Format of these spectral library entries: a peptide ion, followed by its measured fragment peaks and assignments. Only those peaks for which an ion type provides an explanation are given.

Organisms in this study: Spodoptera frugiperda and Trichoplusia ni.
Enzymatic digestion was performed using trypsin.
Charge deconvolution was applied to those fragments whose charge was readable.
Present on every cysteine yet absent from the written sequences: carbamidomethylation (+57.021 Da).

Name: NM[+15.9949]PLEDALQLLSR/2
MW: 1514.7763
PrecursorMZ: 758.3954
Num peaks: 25
173.129 6 int(LS-CO)
175.119 14 y1
183.149 20 int(PL-CO)
198.087 7 b2-CH4SO
201.123 6 int(LS)
211.144 11 int(PL)
242.150 3 int(LQ)
245.059 12 b2-NH3
262.085 32 b2
262.150 6 y2
295.139 3 b3-CH4SO
340.187 6 int(PLE)
375.236 4 y3
455.215 7 int(PLED)
488.317 6 y4
526.250 4 int(PLEDA)
616.375 7 y5
729.461 9 y6
800.501 24 y7
915.525 23 y8
1026.561 3 y9-H2O
1044.568 35 y9
1157.651 13 y10
1236.689 4 y11-H2O
1254.704 100 y11
Certainty: firm